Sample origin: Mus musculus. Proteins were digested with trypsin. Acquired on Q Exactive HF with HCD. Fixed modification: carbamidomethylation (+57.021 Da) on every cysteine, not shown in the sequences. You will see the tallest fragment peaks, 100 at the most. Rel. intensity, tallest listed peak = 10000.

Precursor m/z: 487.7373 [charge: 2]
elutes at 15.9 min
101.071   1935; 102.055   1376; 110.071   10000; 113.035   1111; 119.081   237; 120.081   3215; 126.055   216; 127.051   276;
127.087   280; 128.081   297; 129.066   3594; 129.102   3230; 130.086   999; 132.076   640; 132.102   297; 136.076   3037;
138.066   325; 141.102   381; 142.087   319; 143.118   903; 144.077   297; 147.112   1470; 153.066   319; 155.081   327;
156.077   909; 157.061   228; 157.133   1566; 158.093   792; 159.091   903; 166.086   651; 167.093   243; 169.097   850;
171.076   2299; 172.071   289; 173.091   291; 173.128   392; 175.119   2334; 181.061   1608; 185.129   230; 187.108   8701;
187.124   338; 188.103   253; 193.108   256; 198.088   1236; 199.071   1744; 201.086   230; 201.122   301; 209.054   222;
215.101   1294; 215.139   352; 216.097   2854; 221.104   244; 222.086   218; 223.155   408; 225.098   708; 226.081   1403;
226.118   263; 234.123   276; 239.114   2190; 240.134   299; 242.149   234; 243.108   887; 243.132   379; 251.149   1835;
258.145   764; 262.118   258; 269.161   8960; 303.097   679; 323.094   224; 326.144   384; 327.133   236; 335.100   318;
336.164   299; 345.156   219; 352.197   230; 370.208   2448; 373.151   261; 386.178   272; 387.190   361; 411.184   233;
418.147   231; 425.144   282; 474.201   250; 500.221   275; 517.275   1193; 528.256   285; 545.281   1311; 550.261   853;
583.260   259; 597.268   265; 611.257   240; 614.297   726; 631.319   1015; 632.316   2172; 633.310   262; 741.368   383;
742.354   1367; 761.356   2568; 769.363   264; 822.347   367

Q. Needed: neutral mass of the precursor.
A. 973.460 Da [(m/z − 1.00728) × 2].

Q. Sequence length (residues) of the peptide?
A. 8 residues in total.

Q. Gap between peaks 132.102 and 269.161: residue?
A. Taking the difference yields 137.059, in agreement with histidine (H), residue mass 137.059.

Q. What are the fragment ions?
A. imm H at 110.071, y2 at 269.161, imm F at 120.081, b2 at 216.097, y3 at 370.208, imm Q at 101.071, y2-H2O at 251.149, b2-NH3 at 199.071, y6-NH3 at 742.354, b2-H2O at 198.088, y4 at 517.275, y5 at 631.319, y5-NH3 at 614.297, b3-H2O at 326.144, y6-H2O at 741.368, y1 at 132.102, NFTH internal at 500.221, a2 at 188.103, b3-NH3 at 327.133, y3-H2O at 352.197

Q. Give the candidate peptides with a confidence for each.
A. TNQNFTHL
Confidence: 99%
Other possibilities: none

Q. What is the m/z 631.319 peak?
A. The ion at m/z 631.319 is y5, corresponding to the last 5 residues (NFTHL), charge 1+.